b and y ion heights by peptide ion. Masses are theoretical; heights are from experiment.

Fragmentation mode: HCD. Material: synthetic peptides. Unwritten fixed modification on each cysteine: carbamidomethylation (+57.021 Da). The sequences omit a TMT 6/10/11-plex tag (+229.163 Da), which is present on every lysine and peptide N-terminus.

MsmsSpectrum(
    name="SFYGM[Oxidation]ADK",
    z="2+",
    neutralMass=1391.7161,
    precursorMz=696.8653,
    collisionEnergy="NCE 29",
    peak_mz=np.array([1076.528, 1017.455, 929.460, 902.428, 831.391, 766.397, 684.355, 627.334, 562.340, 491.303, 464.271, 376.276, 317.202]),
    height=np.array([11, 52, 13, 3, 4, 19, 9, 23, 13, 8, 20, 100, 20]),
    label=["y7", "b7", "y6", "b6", "b5", "y5", "b4", "b3", "y3", "y2", "b2", "y1", "b1"]
)

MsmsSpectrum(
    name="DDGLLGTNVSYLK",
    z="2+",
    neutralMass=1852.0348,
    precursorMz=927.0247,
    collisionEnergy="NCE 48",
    peak_mz=np.array([1114.594, 1015.526, 901.483, 800.435, 743.414, 739.455, 652.423, 630.330, 517.246, 489.360, 460.224, 376.276, 345.197]),
    height=np.array([2, 12, 5, 18, 24, 9, 9, 67, 90, 22, 100, 46, 44]),
    label=["b9", "b8", "b7", "b6", "b5", "y4", "y3", "b4", "b3", "y2", "b2", "y1", "b1"]
)

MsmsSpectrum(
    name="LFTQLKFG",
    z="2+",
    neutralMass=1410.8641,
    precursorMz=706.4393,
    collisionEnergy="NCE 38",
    peak_mz=np.array([1069.624, 922.556, 832.513, 821.508, 719.429, 693.450, 668.923, 595.389, 591.370, 580.366, 490.323, 343.254]),
    height=np.array([49, 36, 39, 24, 47, 38, 16, 59, 29, 48, 56, 100]),
    label=["y7", "y6", "b5", "y5", "b4", "y4", "b7²⁺", "b6²⁺", "b3", "y3", "b2", "b1"]
)

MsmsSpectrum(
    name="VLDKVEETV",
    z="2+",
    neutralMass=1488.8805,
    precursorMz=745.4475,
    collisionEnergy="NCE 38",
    peak_mz=np.array([1271.761, 1161.656, 1142.719, 1048.572, 933.545, 914.608, 686.908, 636.384, 571.863, 557.350, 507.342, 457.807, 442.323, 329.239, 219.134, 118.086]),
    height=np.array([2, 27, 2, 13, 39, 5, 36, 87, 84, 100, 31, 38, 28, 69, 9, 3]),
    label=["b7", "y8", "b6", "y7", "y6", "b4", "b8²⁺", "b7²⁺", "b6²⁺", "b3", "b5²⁺", "b4²⁺", "b2", "b1", "y2", "y1"]
)

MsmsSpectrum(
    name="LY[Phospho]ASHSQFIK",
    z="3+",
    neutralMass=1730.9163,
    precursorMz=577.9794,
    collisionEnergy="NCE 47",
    peak_mz=np.array([851.519, 764.487, 744.353, 657.321, 636.428, 586.284, 489.360, 484.726, 441.210, 376.276, 343.254]),
    height=np.array([7, 5, 30, 40, 30, 45, 41, 11, 10, 100, 34]),
    label=["y5", "y4", "b4", "b3", "y3", "b2", "y2", "b6²⁺", "b5²⁺", "y1", "b1"]
)

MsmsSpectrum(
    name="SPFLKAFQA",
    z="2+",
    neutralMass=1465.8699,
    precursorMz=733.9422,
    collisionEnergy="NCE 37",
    peak_mz=np.array([1150.682, 1053.629, 1031.665, 906.561, 793.477, 689.418, 674.407, 625.389, 575.845, 561.323, 551.855, 516.336, 317.202, 218.114]),
    height=np.array([31, 2, 2, 8, 16, 31, 16, 31, 6, 16, 33, 33, 100, 4]),
    label=["y8", "y7", "b5", "y6", "y5", "b8²⁺", "b4", "b7²⁺", "y8²⁺", "b3", "b6²⁺", "b5²⁺", "b1", "y2"]
)

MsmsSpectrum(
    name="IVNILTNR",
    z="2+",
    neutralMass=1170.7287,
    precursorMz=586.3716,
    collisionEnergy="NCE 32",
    peak_mz=np.array([997.624, 883.581, 829.489, 782.534, 730.421, 669.450, 556.366, 503.294, 442.323, 343.254, 289.162, 175.119]),
    height=np.array([47, 24, 100, 60, 27, 68, 48, 9, 19, 39, 11, 79]),
    label=["b7", "b6", "y7", "b5", "y6", "b4", "b3", "y4", "b2", "b1", "y2", "y1"]
)

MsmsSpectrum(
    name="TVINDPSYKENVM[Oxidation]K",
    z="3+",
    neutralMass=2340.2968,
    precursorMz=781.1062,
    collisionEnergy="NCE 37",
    peak_mz=np.array([1119.588, 983.521, 956.525, 910.004, 899.974, 865.465, 860.470, 803.448, 785.439, 772.440, 738.927, 736.422, 693.397, 657.413, 622.380, 543.370, 523.311, 430.286, 376.276, 331.218]),
    height=np.array([2, 1, 5, 5, 2, 2, 8, 7, 36, 100, 7, 3, 2, 8, 1, 13, 2, 21, 12, 19]),
    label=["b8", "b13²⁺", "b7", "b12²⁺", "y11²⁺", "y5", "b11²⁺", "b10²⁺", "y9²⁺", "b5", "b9²⁺", "y4", "y7²⁺", "b4", "y3", "b3", "y2", "b2", "y1", "b1"]
)